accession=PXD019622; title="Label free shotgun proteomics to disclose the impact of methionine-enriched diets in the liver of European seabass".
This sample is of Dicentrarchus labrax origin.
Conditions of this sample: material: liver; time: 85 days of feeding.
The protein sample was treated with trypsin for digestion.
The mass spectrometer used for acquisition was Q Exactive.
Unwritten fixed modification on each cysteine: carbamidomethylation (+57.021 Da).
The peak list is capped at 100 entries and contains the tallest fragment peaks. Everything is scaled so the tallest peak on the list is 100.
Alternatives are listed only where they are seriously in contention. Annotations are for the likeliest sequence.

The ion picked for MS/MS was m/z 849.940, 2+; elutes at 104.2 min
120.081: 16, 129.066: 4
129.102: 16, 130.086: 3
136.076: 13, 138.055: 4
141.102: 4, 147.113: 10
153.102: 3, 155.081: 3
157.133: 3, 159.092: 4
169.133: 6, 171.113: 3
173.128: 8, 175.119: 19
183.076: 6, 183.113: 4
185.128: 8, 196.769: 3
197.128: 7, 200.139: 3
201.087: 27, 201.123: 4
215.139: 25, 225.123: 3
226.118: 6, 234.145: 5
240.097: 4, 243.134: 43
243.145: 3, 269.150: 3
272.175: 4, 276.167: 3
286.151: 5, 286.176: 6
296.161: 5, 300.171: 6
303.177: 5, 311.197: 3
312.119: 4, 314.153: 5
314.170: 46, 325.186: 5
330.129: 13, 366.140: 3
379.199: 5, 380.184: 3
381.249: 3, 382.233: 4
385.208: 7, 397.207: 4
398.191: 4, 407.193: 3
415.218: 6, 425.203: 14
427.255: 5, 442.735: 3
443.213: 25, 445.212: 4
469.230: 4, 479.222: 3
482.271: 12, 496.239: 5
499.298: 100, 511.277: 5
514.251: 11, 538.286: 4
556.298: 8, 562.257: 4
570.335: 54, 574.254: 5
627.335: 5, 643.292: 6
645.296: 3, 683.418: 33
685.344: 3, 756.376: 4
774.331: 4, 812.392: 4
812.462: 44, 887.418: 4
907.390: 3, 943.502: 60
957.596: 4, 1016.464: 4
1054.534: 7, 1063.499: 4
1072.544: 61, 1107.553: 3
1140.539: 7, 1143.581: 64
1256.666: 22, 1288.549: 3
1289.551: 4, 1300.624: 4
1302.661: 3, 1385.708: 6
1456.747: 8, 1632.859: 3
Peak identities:
| m/z | ion |
|---|---|
| 157.13 | int(LA-CO) |
| 169.13 | int(PV-CO) |
| 175.12 | y(1) |
| 183.08 | int(EA-H2O) |
| 185.13 | int(LA) |
| 197.13 | int(PV) |
| 201.09 | int(EA) |
| 215.14 | a(2) |
| 225.12 | b(2)-H2O |
| 243.13 | b(2) |
| 286.15 | y(2)-NH3 |
| 286.18 | a(3) |
| 296.16 | b(3)-H2O |
| 303.18 | y(2) |
| 312.12 | int(EAE-H2O) |
| 314.17 | b(3) |
| 325.19 | int(PVQ) |
| 330.13 | int(EAE) |
| 381.25 | int(LAPV) |
| 385.21 | int(AELA) |
| 415.22 | a(4) |
| 425.20 | b(4)-H2O |
| 443.21 | b(4) |
| 445.21 | int(LAEM) |
| 482.27 | y(4)-NH3 |
| 499.30 | y(4) |
| 538.29 | b(5)-H2O |
| 556.30 | b(5) |
| 570.34 | y(5) |
| 627.34 | b(6) |
| 683.42 | y(6) |
| 756.38 | b(7) |
| 812.46 | y(7) |
| 887.42 | b(8) |
| 943.50 | y(8) |
| 1016.46 | b(9) |
| 1054.53 | y(9)-H2O |
| 1072.54 | y(9) |
| 1143.58 | y(10) |
| 1256.67 | y(11) |
| 1385.71 | y(12) |
| 1456.75 | y(13) |
ID: LEAELAEMELAPVQR (99%)
Monoisotopic mass: 1697.8658 Da
Share of listed intensity explained: 74%
Cleavages seen: 12 of 14
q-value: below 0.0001
Source protein: LLGL scribble cell polarity complex component 2 (llgl2, A0A8C4EP46)
Residues: 686-700
Stretches of unproven order: L1-E2, P12-V13